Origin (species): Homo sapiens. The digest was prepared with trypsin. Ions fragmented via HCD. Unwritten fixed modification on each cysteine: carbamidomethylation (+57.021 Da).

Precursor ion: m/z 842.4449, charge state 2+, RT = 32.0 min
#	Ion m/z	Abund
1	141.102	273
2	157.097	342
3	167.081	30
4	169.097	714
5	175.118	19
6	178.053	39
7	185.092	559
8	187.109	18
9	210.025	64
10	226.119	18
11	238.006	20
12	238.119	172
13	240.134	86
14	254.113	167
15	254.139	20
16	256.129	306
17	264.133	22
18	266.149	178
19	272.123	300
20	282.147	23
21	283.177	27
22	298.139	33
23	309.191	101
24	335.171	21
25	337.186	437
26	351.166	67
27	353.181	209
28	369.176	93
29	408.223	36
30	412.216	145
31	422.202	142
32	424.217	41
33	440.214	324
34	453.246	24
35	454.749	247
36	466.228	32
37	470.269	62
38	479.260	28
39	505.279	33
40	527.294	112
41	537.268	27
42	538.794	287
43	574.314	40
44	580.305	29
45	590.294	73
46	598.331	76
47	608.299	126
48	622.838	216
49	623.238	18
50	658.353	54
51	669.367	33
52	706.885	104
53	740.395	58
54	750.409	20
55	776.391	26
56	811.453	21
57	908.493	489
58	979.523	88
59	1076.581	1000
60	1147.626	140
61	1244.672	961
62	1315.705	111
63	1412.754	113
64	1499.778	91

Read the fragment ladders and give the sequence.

The precursor ion (m/z 842.4449, charge 2+) has a neutral mass of 1682.875 Da.

The y series is read from the C-terminus and starts from water plus a proton (19.018):
y1 175.118: +156.100 = R
y? 470.269: +295.151 = an unread stretch
y? 527.294: +57.025 = G
y? 598.331: +71.037 = A
y? 669.367: +71.036 = A
y? 740.395: +71.028 = A
y? 908.493: +168.098 = tentatively A + P, order unknown
y? 979.523: +71.030 = A
y? 1076.581: +97.058 = P
y? 1147.626: +71.045 = A
y? 1244.672: +97.046 = P
y? 1315.705: +71.033 = A
y? 1412.754: +97.049 = P
y? 1499.778: +87.024 = S
Intact peptide (MH+) less the final y ion: 184.10 = tentatively A + L/I, or P + S, order unknown

Start at 1.007 (a proton) and follow the b series from the N-terminus:
b2 185.092: +184.085 = tentatively P + S, order unknown
b3 272.123: +87.031 = S
b4 369.176: +97.053 = P
b5 440.214: +71.038 = A
b6 537.268: +97.054 = P
b7 608.299: +71.031 = A
b9 776.391: +168.092 = tentatively A + P, order unknown

From these steps alone: [184.085 Da]SPAPAPA[168.098 Da]AAAG[295.151 Da]R.

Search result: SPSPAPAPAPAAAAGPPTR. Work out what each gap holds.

SP accounts for the 184.085 gap (calc. 184.085).
PA accounts for the 168.098 gap (calc. 168.090).
PPT accounts for the 295.151 gap (calc. 295.153).
The peptide's calculated mass is 1682.874 Da.

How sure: secure, 99%
Assigned peaks:
1076.581: y_12+
1244.672: y_14+
169.097: int. PA
185.092: b_2+
908.493: y_10+
337.186: int. PAPA
157.097: a_2+
440.214: b_5+
256.129: int. SPA
272.123: b_3+
538.794: y_12++
141.102: int. PA-CO
454.749: y_10++
622.838: y_14++
353.181: int. PSPA
266.149: int. PAP
238.119: int. SPA-H2O
254.113: b_3-H2O+
412.216: a_5+
422.202: b_5-H2O+
1147.626: y_13+
608.299: b_7+
1412.754: y_16+
527.294: y_5+
1315.705: y_15+
706.885: y_16++
369.176: b_4+
1499.778: y_17+
979.523: y_11+
240.134: int. APA
598.331: y_6+
590.294: b_7-H2O+
351.166: b_4-H2O+
470.269: y_4+
740.395: y_8+
658.353: y_15++
574.314: y_13++
408.223: int. PAPAA
505.279: int. PAPAPA
669.367: y_7+
167.081: b_2-H2O+
580.305: a_7+
479.260: int. PAPAAA
537.268: b_6+
776.391: b_9+
453.246: y_4-NH3+
811.453: y_9+
750.409: y_17++
175.118: y_1+
226.119: int. AGP